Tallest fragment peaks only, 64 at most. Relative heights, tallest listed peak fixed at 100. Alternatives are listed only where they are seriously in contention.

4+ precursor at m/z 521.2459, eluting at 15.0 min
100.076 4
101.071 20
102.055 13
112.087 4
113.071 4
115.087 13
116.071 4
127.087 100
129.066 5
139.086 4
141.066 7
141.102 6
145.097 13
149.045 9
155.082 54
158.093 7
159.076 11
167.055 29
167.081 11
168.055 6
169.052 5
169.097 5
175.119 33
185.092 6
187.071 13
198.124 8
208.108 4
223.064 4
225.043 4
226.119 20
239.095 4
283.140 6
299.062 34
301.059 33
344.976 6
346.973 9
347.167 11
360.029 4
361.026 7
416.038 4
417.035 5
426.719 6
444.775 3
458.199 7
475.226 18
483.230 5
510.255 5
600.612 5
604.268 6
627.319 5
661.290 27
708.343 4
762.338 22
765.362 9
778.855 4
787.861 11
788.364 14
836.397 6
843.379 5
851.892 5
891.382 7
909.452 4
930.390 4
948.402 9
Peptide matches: {"GPSGPQGPRGDKGETGEQGDR": "90%"}
Mods: none | Chemical formula: C82H132N30O34 | Error: +1.1 ppm | Intensity explained: 57% | Cleavages seen: 9 of 20 | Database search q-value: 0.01 | Neutral mass: 2080.954 Da | Order taken from the database: G1-P2, S3-K12, G19-D20
Ions assigned: 101.07 Imm-Q, 102.06 Imm-E, 112.09 Imm-R-NH3, 127.09 a2, 141.07 internal-TG-H2O, 155.08 b2, 158.09 y1-NH3, 159.08 internal-TG, 167.08 internal-PS-H2O, 175.12 y1, 185.09 internal-PS, 187.07 internal-GE, 198.12 internal-PQ-CO, 226.12 internal-PQ, 283.14 internal-GPQ, 347.17 y3, 458.20 y4-NH3, 475.23 y4, 604.27 y5, 661.29 y6, 762.34 y7, 891.38 y8, 930.39 y9-H2O, 948.40 y9

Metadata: Digestion enzyme: trypsin. The instrument used was Q Exactive.